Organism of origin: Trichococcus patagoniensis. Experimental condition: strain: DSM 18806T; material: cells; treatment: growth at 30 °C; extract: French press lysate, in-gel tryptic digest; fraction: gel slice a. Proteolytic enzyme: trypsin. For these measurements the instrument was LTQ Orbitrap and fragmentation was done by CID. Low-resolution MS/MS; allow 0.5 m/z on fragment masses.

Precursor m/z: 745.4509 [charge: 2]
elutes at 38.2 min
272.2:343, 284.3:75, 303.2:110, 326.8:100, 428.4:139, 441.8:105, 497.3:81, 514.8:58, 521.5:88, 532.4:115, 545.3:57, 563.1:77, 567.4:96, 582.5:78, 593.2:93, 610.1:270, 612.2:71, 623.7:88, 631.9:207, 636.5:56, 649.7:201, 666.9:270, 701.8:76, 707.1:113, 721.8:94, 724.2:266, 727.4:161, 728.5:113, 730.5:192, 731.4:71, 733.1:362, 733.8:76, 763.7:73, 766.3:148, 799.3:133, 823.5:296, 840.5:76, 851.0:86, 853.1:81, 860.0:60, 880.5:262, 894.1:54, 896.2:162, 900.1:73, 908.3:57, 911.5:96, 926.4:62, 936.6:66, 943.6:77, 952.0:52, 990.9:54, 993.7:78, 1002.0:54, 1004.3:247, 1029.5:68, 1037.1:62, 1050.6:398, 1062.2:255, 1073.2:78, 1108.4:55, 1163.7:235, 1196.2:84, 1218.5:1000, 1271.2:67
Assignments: 272.2 y2, 428.4 y4, 497.3 b5, 593.2 b6-NH3, 610.1 b6, 631.9 y13^2, 724.2 b8, 766.3 y7, 823.5 y8, 880.5 y9, 1050.6 y11, 1163.7 y12, 1218.5 b13
Suggested sequence: NIVIGLGGPIQGVPR [0.99]
Mods: none | Mass error: +6.4 ppm | Bond coverage: 9 of 14 | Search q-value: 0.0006 | From protein: Formate--tetrahydrofolate ligase (fhs, A0A2T5IKT3) | Taxon: Trichococcus patagoniensis | Residues the ladder does not order: N1-I2, P9-Q11, G12-V13, P14-R15